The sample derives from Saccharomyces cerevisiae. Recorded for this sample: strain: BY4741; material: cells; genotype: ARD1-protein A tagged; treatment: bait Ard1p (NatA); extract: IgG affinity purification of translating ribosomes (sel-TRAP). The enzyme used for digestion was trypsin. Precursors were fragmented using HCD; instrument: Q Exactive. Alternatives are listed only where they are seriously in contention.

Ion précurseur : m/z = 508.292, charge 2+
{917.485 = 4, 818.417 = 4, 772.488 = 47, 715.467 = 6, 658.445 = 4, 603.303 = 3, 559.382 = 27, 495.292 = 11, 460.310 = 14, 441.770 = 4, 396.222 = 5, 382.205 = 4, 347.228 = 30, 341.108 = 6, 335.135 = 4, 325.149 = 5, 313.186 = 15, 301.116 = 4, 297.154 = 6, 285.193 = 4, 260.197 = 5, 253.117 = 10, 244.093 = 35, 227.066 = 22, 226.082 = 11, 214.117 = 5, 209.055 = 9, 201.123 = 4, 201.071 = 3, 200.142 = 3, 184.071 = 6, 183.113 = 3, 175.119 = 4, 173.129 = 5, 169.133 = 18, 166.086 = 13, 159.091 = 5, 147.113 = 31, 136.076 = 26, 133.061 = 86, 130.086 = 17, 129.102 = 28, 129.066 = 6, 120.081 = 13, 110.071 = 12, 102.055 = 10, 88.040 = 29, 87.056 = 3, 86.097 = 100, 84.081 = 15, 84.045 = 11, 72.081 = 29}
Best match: DQGGVVISIK
P(correct): 99%
Modifications: none
Molecular formula: C44H78N12O15
Theoretical neutral mass: 1014.5710 Da
Bond coverage: 8 of 9
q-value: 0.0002
Protein's organism: Saccharomyces cerevisiae
Observed mass: 1014.569 Da
Peaks accounted for:
- 72.08: Imm-V
- 84.05: Imm-Q-NH3
- 84.08: Imm-K-NH3
- 86.10: Imm-L/I
- 88.04: a(1)
- 129.10: y(1)-H2O
- 130.09: y(1)-NH3
- 147.11: y(1)
- 173.13: int. IS-CO
- 183.11: int. IS-H2O
- 201.12: int. IS
- 214.12: int. GGV
- 226.08: b(2)-H2O
- 227.07: b(2)-NH3
- 244.09: b(2)
- 260.20: y(2)
- 301.12: b(3)
- 313.19: int. GGVV
- 341.11: b(4)-NH3
- 347.23: y(3)
- 441.77: y(9)-H2O++
- 460.31: y(4)
- 559.38: y(5)
- 658.45: y(6)
- 715.47: y(7)
- 772.49: y(8)